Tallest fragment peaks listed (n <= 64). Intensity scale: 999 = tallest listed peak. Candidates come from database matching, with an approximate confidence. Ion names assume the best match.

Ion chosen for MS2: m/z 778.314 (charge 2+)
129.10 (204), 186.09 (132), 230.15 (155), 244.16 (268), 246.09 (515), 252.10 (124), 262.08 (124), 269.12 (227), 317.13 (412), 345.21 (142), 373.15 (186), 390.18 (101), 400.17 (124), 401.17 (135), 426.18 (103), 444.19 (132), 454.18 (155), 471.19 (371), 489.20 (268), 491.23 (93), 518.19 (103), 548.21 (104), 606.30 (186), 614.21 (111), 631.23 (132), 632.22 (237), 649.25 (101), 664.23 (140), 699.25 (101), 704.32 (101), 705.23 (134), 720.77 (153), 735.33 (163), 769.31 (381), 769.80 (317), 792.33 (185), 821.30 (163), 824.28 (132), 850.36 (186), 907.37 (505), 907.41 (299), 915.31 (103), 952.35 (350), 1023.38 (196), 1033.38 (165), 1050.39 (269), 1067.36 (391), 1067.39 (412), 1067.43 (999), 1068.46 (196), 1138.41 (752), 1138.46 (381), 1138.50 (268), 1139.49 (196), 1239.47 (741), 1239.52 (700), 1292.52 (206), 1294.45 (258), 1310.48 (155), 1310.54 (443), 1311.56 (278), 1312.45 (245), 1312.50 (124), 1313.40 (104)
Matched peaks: int(NA) 186.09, y2+ 244.16, b2+ 246.09, b3+ 317.13, y3+ 345.21, b4-H2O+ 400.17, b5-H2O+ 471.19, int(TC(+57.02)TK) 491.23, y5+ 606.30, b6-H2O+ 631.23, b6-NH3+ 632.22, b6+ 649.25, b13++ 720.77, y6+ 735.33, prec-H2O++ 769.31, prec-NH3++ 769.80, b8+ 821.30, y7+ 850.36, y8+ 907.37, b10-H2O+ 1033.38, y9-NH3+ 1050.39, y9+ 1067.43, y10+ 1138.46, y11+ 1239.52, y12-H2O+ 1292.52, b12-H2O+ 1294.45, y12+ 1310.54, b12+ 1312.45
Peptide candidates:
1. MNATAC(+57.02)GDETC(+57.02)TKP | 99%
PTMs: carbamidomethylation on C6 and carbamidomethylation on C11 | Chemical formula: C59H98N18O25S3 | Theoretical neutral mass: 1554.6113 Da | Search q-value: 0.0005 | Protein match: Prostamide/prostaglandin F synthase (D915_002143, A0A4E0RH11) | Location: 188-201 | Organism: Fasciola hepatica

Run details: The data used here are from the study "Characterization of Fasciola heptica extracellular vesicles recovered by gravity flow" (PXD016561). This sample is of Fasciola hepatica origin. Sample conditions: material: extracellular vesicles from excretory-secretory products; time: adult stage, 5 h culture; extract: gravity flow dialysis isolation. Protein cleavage by trypsin.